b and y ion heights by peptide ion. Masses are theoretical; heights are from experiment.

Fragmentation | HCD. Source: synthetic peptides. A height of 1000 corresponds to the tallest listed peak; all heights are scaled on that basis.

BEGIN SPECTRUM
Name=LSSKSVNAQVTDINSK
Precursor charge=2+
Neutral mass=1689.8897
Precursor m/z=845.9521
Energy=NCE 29
MZ & intensity & Annotation \\
147.113 & 120 & y1 \\
201.123 & 80 & b2 \\
234.145 & 430 & y2 \\
348.188 & 710 & y3 \\
416.250 & 250 & b4 \\
461.272 & 650 & y4 \\
503.282 & 310 & b5 \\
507.783 & 30 & b10^2+ \\
558.306 & 30 & b11^2+ \\
576.299 & 250 & y5 \\
602.351 & 360 & b6 \\
672.362 & 30 & b13^2+ \\
677.346 & 760 & y6 \\
702.378 & 400 & y13^2+ \\
716.394 & 190 & b7 \\
745.894 & 660 & y14^2+ \\
772.899 & 50 & b15^2+ \\
776.415 & 460 & y7 \\
787.431 & 170 & b8 \\
789.410 & 370 & y15^2+ \\
904.473 & 400 & y8 \\
915.489 & 140 & b9 \\
975.511 & 560 & y9 \\
1014.558 & 270 & b10 \\
1089.553 & 1000 & y10 \\
1115.605 & 130 & b11 \\
1188.622 & 460 & y11 \\
1230.632 & 340 & b12 \\
1275.654 & 940 & y12 \\
1343.717 & 130 & b13 \\
1457.759 & 110 & b14 \\
1490.781 & 30 & y14 \\
END SPECTRUM

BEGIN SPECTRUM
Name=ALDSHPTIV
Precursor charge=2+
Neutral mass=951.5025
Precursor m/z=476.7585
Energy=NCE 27
MZ & intensity & Annotation \\
118.086 & 380 & y1 \\
185.128 & 330 & b2 \\
231.170 & 80 & y2 \\
300.155 & 40 & b3 \\
361.677 & 60 & b7^2+ \\
418.219 & 20 & b8^2+ \\
429.271 & 200 & y4 \\
441.240 & 40 & y8^2+ \\
524.246 & 150 & b5 \\
566.330 & 40 & y5 \\
621.299 & 10 & b6 \\
653.362 & 110 & y6 \\
722.347 & 410 & b7 \\
768.389 & 1000 & y7 \\
835.431 & 400 & b8 \\
881.473 & 90 & y8 \\
END SPECTRUM

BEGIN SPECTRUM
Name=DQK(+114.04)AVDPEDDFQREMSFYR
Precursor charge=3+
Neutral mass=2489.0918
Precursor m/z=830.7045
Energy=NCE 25
MZ & intensity & Annotation \\
175.119 & 40 & y1 \\
244.093 & 110 & b2 \\
486.231 & 260 & b3 \\
557.268 & 110 & b4 \\
632.301 & 80 & y9^2+ \\
656.336 & 110 & b5 \\
689.814 & 60 & y10^2+ \\
747.328 & 30 & y11^2+ \\
771.363 & 60 & b6 \\
860.375 & 1000 & y13^2+ \\
917.889 & 480 & y14^2+ \\
967.423 & 490 & y15^2+ \\
1002.941 & 830 & y16^2+ \\
1003.431 & 810 & b16^2+ \\
1124.010 & 210 & y17^2+ \\
END SPECTRUM

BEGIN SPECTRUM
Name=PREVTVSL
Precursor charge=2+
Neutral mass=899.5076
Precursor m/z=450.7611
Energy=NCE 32
MZ & intensity & Annotation \\
132.102 & 970 & y1 \\
219.134 & 1000 & y2 \\
254.161 & 90 & b2 \\
292.164 & 90 & b5^2+ \\
383.204 & 70 & b3 \\
385.214 & 100 & b7^2+ \\
482.272 & 180 & b4 \\
583.320 & 890 & b5 \\
682.388 & 820 & b6 \\
769.420 & 530 & b7 \\
END SPECTRUM

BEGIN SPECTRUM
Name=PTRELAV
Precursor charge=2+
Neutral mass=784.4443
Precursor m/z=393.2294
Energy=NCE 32
MZ & intensity & Annotation \\
118.086 & 617 & y1 \\
189.123 & 267 & y2 \\
199.108 & 50 & b2 \\
242.629 & 500 & b4^2+ \\
299.171 & 383 & b5^2+ \\
334.690 & 117 & b6^2+ \\
355.209 & 183 & b3 \\
484.251 & 750 & b4 \\
587.351 & 200 & y5 \\
597.336 & 883 & b5 \\
668.373 & 750 & b6 \\
688.399 & 1000 & y6 \\
END SPECTRUM

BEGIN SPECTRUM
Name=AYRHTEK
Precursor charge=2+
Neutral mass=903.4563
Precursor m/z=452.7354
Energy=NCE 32
MZ & intensity & Annotation \\
147.113 & 1000 & y1 \\
235.108 & 120 & b2 \\
264.638 & 40 & b4^2+ \\
276.155 & 150 & y2 \\
315.161 & 370 & b5^2+ \\
377.203 & 230 & y3 \\
379.683 & 440 & b6^2+ \\
391.209 & 570 & b3 \\
417.217 & 50 & y6^2+ \\
514.262 & 50 & y4 \\
528.268 & 440 & b4 \\
629.315 & 260 & b5 \\
670.363 & 220 & y5 \\
758.358 & 800 & b6 \\
833.426 & 40 & y6 \\
END SPECTRUM

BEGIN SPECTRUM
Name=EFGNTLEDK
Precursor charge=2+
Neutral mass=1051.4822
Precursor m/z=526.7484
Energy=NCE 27
MZ & intensity & Annotation \\
147.113 & 140 & y1 \\
262.140 & 550 & y2 \\
277.118 & 110 & b2 \\
360.182 & 20 & y6^2+ \\
388.693 & 30 & y7^2+ \\
391.182 & 490 & y3 \\
462.227 & 90 & y8^2+ \\
504.266 & 500 & y4 \\
605.314 & 630 & y5 \\
719.357 & 170 & y6 \\
776.378 & 1000 & y7 \\
923.447 & 60 & y8 \\
END SPECTRUM

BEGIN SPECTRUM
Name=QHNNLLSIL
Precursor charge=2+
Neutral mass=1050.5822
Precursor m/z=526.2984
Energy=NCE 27
MZ & intensity & Annotation \\
132.102 & 580 & y1 \\
245.186 & 750 & y2 \\
332.218 & 90 & y3 \\
360.693 & 60 & b6^2+ \\
404.209 & 250 & b7^2+ \\
445.302 & 40 & y4 \\
607.295 & 190 & b5 \\
720.379 & 460 & b6 \\
807.411 & 1000 & b7 \\
920.495 & 380 & b8 \\
END SPECTRUM

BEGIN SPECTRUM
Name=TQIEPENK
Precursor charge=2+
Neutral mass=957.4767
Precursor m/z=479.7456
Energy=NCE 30
MZ & intensity & Annotation \\
147.113 & 170 & y1 \\
230.114 & 830 & b2 \\
244.129 & 50 & y4^2+ \\
261.156 & 240 & y2 \\
343.198 & 50 & b3 \\
487.251 & 1000 & y4 \\
616.294 & 200 & y5 \\
698.336 & 110 & b6 \\
729.378 & 760 & y6 \\
812.378 & 40 & b7 \\
END SPECTRUM

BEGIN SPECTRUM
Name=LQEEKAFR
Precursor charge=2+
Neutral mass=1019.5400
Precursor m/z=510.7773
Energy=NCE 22
MZ & intensity & Annotation \\
175.119 & 90 & y1 \\
242.150 & 800 & b2 \\
322.187 & 70 & y2 \\
371.193 & 180 & b3 \\
390.206 & 190 & y6^2+ \\
393.224 & 180 & y3 \\
454.235 & 600 & y7^2+ \\
500.235 & 170 & b4 \\
521.319 & 220 & y4 \\
628.330 & 30 & b5 \\
650.362 & 310 & y5 \\
699.367 & 40 & b6 \\
779.405 & 1000 & y6 \\
846.436 & 40 & b7 \\
907.463 & 30 & y7 \\
END SPECTRUM